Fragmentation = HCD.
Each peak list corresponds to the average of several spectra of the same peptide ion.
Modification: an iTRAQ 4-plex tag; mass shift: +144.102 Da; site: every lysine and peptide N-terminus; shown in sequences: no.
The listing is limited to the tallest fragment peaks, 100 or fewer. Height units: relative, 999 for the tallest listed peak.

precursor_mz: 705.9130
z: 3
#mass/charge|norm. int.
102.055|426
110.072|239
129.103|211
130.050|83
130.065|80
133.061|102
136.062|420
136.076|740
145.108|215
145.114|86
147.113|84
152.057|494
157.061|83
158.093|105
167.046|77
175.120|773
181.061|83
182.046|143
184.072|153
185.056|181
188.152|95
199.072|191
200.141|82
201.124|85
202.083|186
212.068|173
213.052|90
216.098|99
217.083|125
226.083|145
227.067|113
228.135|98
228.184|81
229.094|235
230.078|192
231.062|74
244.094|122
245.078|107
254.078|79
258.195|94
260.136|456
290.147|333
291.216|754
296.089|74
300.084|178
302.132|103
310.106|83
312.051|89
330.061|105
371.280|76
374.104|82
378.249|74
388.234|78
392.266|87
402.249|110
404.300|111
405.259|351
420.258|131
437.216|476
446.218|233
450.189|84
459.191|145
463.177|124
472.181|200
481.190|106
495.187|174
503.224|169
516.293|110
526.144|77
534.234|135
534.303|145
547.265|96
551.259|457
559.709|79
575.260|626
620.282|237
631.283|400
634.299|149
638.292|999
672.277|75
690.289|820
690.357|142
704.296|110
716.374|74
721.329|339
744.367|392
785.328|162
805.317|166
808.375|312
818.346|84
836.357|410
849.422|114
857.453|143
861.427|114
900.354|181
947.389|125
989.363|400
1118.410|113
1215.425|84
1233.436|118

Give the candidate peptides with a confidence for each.
DWEDDS(+79.97)DEDM(+15.99)SNFDR
Probability correct: 0.99

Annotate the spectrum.
102.055: Imm-E; 145.108: tag ion; 158.093: y1-NH3; 175.120: y1; 260.136: b1; 290.147: y2; 437.216: y3; 446.218: b2; 534.234: y4-NH3; 547.265: a3; 551.259: y4; 575.260: b3; 620.282: y5-H2O; 638.292: y5; 672.277: b4-H2O; 690.289: b4; 721.329: y6-CH4SO; 785.328: y6; 805.317: b5; 836.357: y7-CH4SO; 900.354: y7; 989.363: b7-H3PO4; 1118.410: b8-H3PO4; 1233.436: b9-H3PO4

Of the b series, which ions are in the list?
b1, b2, b3, b4 and b5.

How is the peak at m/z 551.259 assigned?
m/z 551.259 corresponds to y4, i.e. the last 4 residues (NFDR), charge 1+.